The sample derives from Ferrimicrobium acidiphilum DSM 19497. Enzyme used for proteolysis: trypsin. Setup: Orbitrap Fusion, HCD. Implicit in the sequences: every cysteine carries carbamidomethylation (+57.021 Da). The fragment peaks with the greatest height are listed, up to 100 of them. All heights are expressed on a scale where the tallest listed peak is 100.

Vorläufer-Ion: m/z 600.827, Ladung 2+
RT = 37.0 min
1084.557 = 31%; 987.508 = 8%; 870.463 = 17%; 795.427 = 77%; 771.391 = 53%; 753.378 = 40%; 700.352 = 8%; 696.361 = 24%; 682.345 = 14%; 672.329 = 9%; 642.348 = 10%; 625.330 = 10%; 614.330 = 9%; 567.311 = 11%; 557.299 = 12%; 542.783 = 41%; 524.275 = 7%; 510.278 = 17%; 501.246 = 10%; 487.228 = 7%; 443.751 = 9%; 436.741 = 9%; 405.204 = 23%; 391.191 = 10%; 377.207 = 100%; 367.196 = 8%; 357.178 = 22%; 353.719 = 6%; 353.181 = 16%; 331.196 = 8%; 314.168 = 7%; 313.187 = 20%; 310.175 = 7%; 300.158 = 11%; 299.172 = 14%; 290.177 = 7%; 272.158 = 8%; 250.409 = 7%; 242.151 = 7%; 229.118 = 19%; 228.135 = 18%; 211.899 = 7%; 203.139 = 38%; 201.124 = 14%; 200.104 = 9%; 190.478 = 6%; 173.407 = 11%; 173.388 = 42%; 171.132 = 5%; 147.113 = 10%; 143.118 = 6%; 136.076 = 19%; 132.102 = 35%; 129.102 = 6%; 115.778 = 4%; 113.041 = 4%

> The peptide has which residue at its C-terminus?
L/I (leucine or isoleucine).

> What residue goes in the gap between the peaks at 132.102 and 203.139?
Peak-to-peak difference 71.037; matches alanine (A), residue mass 71.037.

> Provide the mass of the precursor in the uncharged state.
The expression (m/z − 1.00728) × 2 evaluates to 1199.639 Da.

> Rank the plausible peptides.
VEQLETAVQAL (secure)

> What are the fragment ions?
y1 132.102 | a2 201.124 | y2 203.139 | b2 229.118 | AVQ internal 299.172 | y3-H2O 313.187 | y3-NH3 314.168 | y3 331.196 | b3 357.178 | b6-H2O 682.345 | b6 700.352 | b7-H2O 753.378 | b7 771.391 | b8 870.463 | y10-NH3 1084.557

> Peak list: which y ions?
y1, y2 and y3.

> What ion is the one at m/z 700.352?
m/z 700.352 is identified as b6, representing the first 6 residues (VEQLET), charge 1+.